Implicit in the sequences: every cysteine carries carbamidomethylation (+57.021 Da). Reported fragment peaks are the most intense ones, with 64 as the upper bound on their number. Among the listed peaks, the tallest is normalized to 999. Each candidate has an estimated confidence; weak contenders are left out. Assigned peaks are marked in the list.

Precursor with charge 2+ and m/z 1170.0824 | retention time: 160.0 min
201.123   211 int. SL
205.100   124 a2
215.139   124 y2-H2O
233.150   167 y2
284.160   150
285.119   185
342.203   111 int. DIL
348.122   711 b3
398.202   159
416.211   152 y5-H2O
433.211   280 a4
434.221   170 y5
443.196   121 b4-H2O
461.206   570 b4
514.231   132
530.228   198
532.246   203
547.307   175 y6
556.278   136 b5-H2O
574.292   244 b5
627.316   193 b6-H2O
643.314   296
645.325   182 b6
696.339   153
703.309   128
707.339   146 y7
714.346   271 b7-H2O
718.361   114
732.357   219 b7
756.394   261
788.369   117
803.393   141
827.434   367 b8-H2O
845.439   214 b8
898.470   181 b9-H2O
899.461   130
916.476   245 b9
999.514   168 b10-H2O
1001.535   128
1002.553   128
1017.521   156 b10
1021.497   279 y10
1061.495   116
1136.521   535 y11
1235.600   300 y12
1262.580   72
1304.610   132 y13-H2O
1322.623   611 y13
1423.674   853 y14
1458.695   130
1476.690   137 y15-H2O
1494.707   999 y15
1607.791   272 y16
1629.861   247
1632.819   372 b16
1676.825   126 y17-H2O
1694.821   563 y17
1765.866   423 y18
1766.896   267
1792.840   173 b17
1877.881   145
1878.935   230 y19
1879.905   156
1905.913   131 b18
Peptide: TMDILASLATSVDKGECLGGSTL (confidence 0.99)
Formula: C97H167N25O37S2
Monoisotopic mass: 2338.1396 Da
Precursor mass error: +4.5 ppm
Matched intensity: 76%
Backbone bonds with an ion: 15 of 22
Protein match: Gamma-tubulin complex component 2 (TUBGCP2, Q9BSJ2)
Taxon: Homo sapiens
Precursor neutral mass: 2338.150 Da

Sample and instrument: The biological material was derived from Homo sapiens. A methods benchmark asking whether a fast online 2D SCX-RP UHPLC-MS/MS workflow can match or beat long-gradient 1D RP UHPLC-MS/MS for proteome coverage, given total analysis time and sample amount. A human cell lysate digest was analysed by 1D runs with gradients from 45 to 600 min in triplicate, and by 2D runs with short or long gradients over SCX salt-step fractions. The sample: run type: fraction series; material: cell lysate tryptic digest; method: 2D SCX-RP UHPLC-MS/MS, long gradients; fraction: SCX 10 mM salt step. The fragments were produced by HCD.